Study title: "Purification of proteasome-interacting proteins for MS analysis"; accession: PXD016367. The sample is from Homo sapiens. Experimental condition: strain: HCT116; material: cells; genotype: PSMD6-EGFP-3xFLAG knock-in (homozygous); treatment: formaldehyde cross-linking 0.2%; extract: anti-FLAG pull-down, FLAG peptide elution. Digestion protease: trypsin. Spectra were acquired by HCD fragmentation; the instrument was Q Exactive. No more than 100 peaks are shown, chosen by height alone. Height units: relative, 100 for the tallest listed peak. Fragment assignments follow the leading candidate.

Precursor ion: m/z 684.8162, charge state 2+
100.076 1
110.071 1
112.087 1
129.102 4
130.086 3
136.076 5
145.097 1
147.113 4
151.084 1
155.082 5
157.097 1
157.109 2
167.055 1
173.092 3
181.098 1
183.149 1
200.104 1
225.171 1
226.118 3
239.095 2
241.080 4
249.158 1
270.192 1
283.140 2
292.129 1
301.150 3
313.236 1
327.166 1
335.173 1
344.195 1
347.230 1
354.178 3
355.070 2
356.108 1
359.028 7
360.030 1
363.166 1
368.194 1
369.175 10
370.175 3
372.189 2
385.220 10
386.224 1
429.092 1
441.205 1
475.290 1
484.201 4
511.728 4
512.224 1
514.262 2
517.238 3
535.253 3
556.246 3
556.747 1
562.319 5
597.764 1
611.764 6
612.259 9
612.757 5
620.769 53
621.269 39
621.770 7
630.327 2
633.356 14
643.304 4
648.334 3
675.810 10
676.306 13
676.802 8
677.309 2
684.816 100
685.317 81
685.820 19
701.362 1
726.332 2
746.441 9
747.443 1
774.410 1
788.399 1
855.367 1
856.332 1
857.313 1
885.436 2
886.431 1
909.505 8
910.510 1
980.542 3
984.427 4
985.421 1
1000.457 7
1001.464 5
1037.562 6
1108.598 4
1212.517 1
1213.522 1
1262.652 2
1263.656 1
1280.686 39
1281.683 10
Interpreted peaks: y1 at 147.113; y3 at 369.175; y4 at 484.201; y6 at 726.332; y7 at 855.367; y10 at 1212.517; b2 at 270.192; b3 at 385.220; b4 at 514.262; b5 at 643.304; b7 at 885.436; b8 at 1000.457; b10^2 at 611.764; y1-18 at 129.102; y1-17 at 130.086; y10-18^2 at 597.764; b3-17 at 368.194; parent-18^2 at 675.810; parent-17^2 at 676.306; parent^2 at 684.816; imm. R-17 at 112.087; y3 isotope at 370.175; b3 isotope at 386.224; parent-17^2 isotope at 676.802; parent-17^2 2nd isotope at 677.309; parent^2 isotope at 685.317; parent^2 2nd isotope at 685.820; b8 isotope at 1001.464; y10 isotope at 1213.522
Shortlist:
1) RLDEELEDAEK with a sodium ion in place of a proton (+21.982 Da); the site is not settled 90%
Neutral mass: 1367.618 Da